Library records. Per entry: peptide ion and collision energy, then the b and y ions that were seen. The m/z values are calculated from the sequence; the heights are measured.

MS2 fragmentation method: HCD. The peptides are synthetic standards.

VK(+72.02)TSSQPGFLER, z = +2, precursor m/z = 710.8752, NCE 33
1121.5586;100 y10
1020.5109;33 y9
300.1918;33 b2
175.1190;24 y1
559.2980;23 b10++
933.4789;16 y8
401.2395;13 b3
846.4468;12 y7
304.1616;6 y2
417.2456;6 y3

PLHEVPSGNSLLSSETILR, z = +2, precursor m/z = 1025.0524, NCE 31
1473.7908;100 y14
576.3140;81 b5
477.2456;59 b4
348.2030;27 b3
919.9839;24 y17++
1572.8591;12 y15
175.1190;7 y1
1701.9017;5 y16
805.4414;4 y7
918.5255;4 y8
288.2030;4 y2
1376.7380;3 y13
737.3990;3 y14++
976.5260;3 y18++
760.3988;3 b7
502.3347;3 y4
1118.6416;2 y10
673.3668;2 b6
211.1441;2 b2
1244.6633;2 b12
1232.6844;2 y11
786.9332;2 y15++
1018.4952;2 b10
1289.7059;2 y12
817.4203;1 b8
631.3774;1 y5
1031.6095;1 y9
931.4632;1 b9
718.4094;1 y6
1131.5793;1 b11
466.2352;1 b9++
1838.9607;1 y17
774.3887;1 b15++
1547.7700;1 b15
1761.9017;1 b17

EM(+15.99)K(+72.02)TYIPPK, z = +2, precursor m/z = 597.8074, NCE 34
341.2183;100 y3
244.1656;31 y2
918.5295;8 y7
147.1128;7 y1
718.4134;6 y6
454.3024;4 y4
477.2014;2 b3
277.0853;2 b2
617.3657;1 y5
533.2861;1 y8++